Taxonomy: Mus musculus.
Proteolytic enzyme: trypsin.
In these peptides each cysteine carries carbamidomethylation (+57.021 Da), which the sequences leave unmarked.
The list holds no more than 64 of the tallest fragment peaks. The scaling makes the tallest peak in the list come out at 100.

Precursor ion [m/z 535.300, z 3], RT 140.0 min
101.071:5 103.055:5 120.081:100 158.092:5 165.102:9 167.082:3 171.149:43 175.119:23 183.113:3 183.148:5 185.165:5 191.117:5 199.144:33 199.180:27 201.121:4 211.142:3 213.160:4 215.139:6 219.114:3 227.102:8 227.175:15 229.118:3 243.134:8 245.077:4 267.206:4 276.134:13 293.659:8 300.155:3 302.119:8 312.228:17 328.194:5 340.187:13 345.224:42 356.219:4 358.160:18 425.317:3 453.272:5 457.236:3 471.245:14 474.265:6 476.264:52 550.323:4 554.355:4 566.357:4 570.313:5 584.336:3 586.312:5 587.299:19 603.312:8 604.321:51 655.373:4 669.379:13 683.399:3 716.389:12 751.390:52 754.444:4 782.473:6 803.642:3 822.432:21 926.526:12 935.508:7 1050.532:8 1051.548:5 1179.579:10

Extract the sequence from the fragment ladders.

Precursor at m/z 535.300 and 3+, hence neutral mass 1602.878 Da.

y series | from C-terminus | start H2O + H+ (19.018):
y1 175.119: +156.101 = R
y3 345.224: +170.105 = a gap that may be A + V, or G + L/I (this step gives no order)
y4 476.264: +131.040 = M
y5 604.321: +128.057 = Q
y6 751.390: +147.069 = F
y7 822.432: +71.042 = A
y8 935.508: +113.076 = L/I
y9 1050.532: +115.024 = D
y10 1179.579: +129.047 = E
Subtract the last y ion from the whole peptide (MH+): 424.31 = residues left unassigned

b ladder from the N-terminus, baseline proton = 1.007:
b2 199.144: +198.137 = possibly V + V
b3 312.228: +113.084 = L/I
b4 425.317: +113.089 = L/I
b5 554.355: +129.038 = E
b6 669.379: +115.024 = D
b7 782.473: +113.094 = L/I

Combined: [198.137 Da]LLEDLAFQM[170.105 Da]R. These steps give only the mass of each gap. L = Leu or Ile.

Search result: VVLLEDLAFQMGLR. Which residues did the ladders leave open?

The gap of 198.137 is VV, calculated 198.137.
The gap of 170.105 is GL, calculated 170.106.
Its calculated mass is 1602.880 Da, and the precursor gives 1602.878.

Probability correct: 0.99
Fragment annotation:
ion	m/z
y1	175.119
y3	345.224
y4	476.264
y5	604.321
y6	751.390
y7	822.432
y8	935.508
y9	1050.532
y10	1179.579
b2	199.144
b3	312.228
b4	425.317
b5	554.355
b6	669.379
b7	782.473
y1-NH3	158.092
y3-NH3	328.194
y5-NH3	587.299
a2	171.149
internal VL-CO	185.165
internal AF-CO	191.117
internal LL-CO	199.180
internal DL-CO	201.121
internal VL	213.160
internal LE-CO	215.139
internal AF	219.114
internal LL	227.175
internal DL	229.118
internal LE	243.134
internal ED	245.077
internal FQ	276.134
internal DLA	300.155
internal LLE	356.219
internal LED	358.160
internal LLED	471.245
Imm-Q	101.071
Imm-F	120.081